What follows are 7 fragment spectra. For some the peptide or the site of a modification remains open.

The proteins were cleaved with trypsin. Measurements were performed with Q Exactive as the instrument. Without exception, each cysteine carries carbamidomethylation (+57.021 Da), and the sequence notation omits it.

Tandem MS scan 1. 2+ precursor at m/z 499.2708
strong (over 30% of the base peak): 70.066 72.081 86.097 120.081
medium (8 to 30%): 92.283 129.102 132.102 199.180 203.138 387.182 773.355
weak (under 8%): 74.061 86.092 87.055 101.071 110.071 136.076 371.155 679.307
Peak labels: 70.066 = immonium P, 72.081 = immonium V, 86.097 = immonium L/I, 87.055 = immonium N, 101.071 = immonium Q, 132.102 = y1, 203.138 = y2, 679.307 = b7-17
Best candidate: GPQAENVVAL (prob. 60%); another sequence or form (prob. 40%)

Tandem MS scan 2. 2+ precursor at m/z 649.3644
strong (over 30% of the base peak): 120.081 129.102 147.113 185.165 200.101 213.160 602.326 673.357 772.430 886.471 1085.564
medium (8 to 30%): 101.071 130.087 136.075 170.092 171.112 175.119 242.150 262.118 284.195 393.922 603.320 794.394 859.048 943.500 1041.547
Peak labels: 101.071 = immonium Q, 171.112 = internal VA, 175.119 = y1, 185.165 = a2, 200.101 = internal AQ, 213.160 = b2, 242.150 = internal QL, 284.195 = b3, 602.326 = y5, 673.357 = y6, 772.430 = y7, 886.471 = y8, 1085.564 = y10
Best candidate: LVAQNVAGQLER (prob. 99%)
Chemical formula: C55H96N18O18 | Monoisotopic mass: 1296.7150 Da | Explained intensity: 59%

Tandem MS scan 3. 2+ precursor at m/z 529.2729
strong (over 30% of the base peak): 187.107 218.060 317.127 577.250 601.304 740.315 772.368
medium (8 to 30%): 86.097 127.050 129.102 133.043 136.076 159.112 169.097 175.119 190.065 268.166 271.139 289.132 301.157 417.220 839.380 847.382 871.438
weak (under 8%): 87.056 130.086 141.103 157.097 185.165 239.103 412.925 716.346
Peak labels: 87.056 = immonium N, 129.102 = internal VG-28, 157.097 = internal VG, 159.112 = a2, 169.097 = b2-18, 175.119 = y1, 187.107 = b2, 268.166 = b3-18, 271.139 = internal VGN, 301.157 = y6(2+), 601.304 = y6, 772.368 = y8, 871.438 = y9
Best candidate: VSVGNPGSGQR (prob. 90%)
Chemical formula: C42H72N16O16 | Monoisotopic mass: 1056.5312 Da | Explained intensity: 46%
Probable co-eluting peptide: CGVYCNAGR/2 at m/z 528.72, with 218.060 = b2, 317.127 = b3, 417.220 = y4, 577.250 = y5, 740.315 = y6, 839.380 = y7

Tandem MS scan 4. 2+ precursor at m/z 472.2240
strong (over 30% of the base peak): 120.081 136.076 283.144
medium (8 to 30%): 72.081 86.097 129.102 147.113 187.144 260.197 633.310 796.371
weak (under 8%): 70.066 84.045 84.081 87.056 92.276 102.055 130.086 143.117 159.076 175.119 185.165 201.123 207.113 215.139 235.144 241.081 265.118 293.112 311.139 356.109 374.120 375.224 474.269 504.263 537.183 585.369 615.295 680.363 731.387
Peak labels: 84.045 = immonium E-18, 84.081 = immonium K-17, 86.097 = immonium L/I, 102.055 = immonium E, 120.081 = immonium F, 129.102 = y1-18, 130.086 = y1-17, 136.076 = immonium Y, 147.113 = y1, 265.118 = internal YE-28, 283.144 = a2, 293.112 = internal YE, 311.139 = b2, 504.263 = y4, 615.295 = y5-18, 633.310 = y5, 796.371 = y6
Best candidate: FYELEDK (prob. 70%); another sequence or form (prob. 30%)

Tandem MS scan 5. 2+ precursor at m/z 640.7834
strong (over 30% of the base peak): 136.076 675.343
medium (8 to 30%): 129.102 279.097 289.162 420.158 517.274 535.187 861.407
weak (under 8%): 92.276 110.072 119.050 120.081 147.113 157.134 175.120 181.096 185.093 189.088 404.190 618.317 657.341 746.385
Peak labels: 175.120 = y1, 289.162 = y2, 535.187 = b5, 657.341 = y6-18, 675.343 = y6, 746.385 = y7
Best candidate: NDASM(ox)ANGKSNR (prob. 35%); another sequence or form (prob. 65%)

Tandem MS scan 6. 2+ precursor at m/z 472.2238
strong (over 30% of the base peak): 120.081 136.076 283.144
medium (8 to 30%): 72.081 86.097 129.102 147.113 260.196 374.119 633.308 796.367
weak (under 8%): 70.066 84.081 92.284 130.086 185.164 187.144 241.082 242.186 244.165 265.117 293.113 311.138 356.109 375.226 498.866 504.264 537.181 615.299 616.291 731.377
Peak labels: 84.081 = immonium K-17, 86.097 = immonium L/I, 120.081 = immonium F, 129.102 = y1-18, 130.086 = y1-17, 136.076 = immonium Y, 147.113 = y1, 265.117 = internal YE-28, 283.144 = a2, 293.113 = internal YE, 311.138 = b2, 504.264 = y4, 615.299 = y5-18, 633.308 = y5, 796.367 = y6
Best candidate: FYELEDK (prob. 80%); another sequence or form (prob. 20%)

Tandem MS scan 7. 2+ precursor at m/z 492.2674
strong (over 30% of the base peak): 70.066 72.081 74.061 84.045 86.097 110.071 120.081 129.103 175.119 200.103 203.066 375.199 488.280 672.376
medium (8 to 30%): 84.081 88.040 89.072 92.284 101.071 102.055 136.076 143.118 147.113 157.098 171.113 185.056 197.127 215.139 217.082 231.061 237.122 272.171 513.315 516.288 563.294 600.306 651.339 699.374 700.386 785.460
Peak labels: 70.066 = immonium P, 72.081 = immonium V, 84.045 = immonium Q-17, 86.097 = immonium L/I, 88.040 = immonium D, 101.071 = immonium Q, 129.103 = a2, 157.098 = b2, 175.119 = y1, 272.171 = y2, 513.315 = y4, 699.374 = y6
Best candidate: GVQADQIPR (prob. 70%); another sequence or form (prob. 30%)